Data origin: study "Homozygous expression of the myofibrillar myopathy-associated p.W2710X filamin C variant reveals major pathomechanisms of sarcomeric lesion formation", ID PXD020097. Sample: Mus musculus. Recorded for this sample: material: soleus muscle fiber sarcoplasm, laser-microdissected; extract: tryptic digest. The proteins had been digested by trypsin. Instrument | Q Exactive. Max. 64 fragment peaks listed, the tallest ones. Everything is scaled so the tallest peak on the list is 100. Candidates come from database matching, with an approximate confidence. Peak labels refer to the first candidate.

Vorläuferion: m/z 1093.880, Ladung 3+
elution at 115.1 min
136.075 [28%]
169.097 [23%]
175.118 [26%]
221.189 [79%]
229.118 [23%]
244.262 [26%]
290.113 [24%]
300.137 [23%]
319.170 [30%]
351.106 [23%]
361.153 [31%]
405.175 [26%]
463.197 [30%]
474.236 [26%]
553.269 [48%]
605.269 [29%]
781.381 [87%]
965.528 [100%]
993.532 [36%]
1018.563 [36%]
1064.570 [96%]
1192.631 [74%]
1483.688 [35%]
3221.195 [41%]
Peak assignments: y1 +R 175.118; y3 +SG 319.170; y5 +YA 553.269; y7 +S(fo)L 781.381; y9 +VL 993.532; y10 +A 1064.570; y11 +Q 1192.631; b3 +MTQ 361.153; b4 +I 474.236; internal-PA 169.097; internal-LS(fo) 229.118; internal-PAM 300.137; internal-PAMY 463.197; Imm-Y 136.075
Peptide candidates:
- MTQIMFETFNVPAMYVAIQAVLS(fo)LYASGR, tentative
Observed mass: 3278.618 Da